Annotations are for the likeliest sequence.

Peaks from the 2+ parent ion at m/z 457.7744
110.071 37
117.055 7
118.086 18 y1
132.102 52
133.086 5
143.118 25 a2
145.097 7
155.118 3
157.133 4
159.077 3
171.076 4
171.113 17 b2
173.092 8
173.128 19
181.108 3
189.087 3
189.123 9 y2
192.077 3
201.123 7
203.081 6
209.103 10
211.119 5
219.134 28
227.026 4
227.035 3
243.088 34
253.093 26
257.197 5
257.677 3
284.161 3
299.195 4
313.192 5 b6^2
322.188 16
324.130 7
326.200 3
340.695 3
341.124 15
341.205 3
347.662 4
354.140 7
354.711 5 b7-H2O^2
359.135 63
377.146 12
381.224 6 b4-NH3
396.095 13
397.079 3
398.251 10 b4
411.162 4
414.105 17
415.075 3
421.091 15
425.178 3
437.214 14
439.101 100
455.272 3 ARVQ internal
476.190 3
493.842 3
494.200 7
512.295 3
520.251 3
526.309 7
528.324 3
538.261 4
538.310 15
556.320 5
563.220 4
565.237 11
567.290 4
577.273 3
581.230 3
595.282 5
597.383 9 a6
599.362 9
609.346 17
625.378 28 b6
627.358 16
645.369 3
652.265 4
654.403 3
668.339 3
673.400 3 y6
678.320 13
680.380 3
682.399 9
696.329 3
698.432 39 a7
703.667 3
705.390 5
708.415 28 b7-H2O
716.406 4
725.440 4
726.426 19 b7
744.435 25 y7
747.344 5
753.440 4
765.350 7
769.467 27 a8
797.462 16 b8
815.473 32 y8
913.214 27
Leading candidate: VAARVQTAV
How sure: favoured, 70%
Alternative assignments: GIARGGLTGL - outside chance, 30%

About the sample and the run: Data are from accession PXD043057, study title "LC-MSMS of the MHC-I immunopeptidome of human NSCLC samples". This one is from Homo sapiens. The experiment did not involve protease digestion of the sample. What were the spectra measured on? orbitrap.